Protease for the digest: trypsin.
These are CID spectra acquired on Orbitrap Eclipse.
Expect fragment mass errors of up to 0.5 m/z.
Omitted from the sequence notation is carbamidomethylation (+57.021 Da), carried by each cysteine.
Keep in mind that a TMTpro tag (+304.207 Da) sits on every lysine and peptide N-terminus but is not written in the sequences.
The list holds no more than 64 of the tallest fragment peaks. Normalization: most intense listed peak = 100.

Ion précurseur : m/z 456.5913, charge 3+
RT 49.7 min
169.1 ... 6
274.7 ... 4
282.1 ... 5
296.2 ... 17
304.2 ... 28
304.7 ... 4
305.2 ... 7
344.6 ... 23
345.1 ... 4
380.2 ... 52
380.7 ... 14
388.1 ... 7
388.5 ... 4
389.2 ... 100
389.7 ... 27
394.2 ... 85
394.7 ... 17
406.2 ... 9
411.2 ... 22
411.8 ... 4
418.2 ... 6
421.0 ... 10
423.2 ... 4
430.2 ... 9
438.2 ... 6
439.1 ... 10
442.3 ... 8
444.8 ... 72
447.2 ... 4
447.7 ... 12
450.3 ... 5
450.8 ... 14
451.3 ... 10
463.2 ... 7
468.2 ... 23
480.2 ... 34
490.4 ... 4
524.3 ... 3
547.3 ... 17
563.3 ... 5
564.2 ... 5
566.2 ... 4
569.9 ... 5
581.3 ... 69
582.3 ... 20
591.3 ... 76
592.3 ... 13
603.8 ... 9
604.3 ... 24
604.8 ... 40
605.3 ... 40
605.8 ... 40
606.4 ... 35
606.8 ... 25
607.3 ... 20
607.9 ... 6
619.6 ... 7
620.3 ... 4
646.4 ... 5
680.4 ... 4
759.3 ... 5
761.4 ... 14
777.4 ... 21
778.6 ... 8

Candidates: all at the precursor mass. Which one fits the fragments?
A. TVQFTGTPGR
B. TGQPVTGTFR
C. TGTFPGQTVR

Choose B, TGQPVTGTFR. Looking at matched b and y ions, we get 2 for A, 9 for B and 3 for C.

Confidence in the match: 99%
Peaks accounted for: y3 423.2, y4 480.2, y5 581.3, y6 680.4, y7 777.4, y7²⁺ 389.2, b3 591.3, b5²⁺ 394.2, b6²⁺ 444.8, y2-H2O 304.2, b1 or y3-NH3 406.2, parent-H2O³⁺ 450.8, y5+i 582.3, b3+i 592.3, y7+i 778.6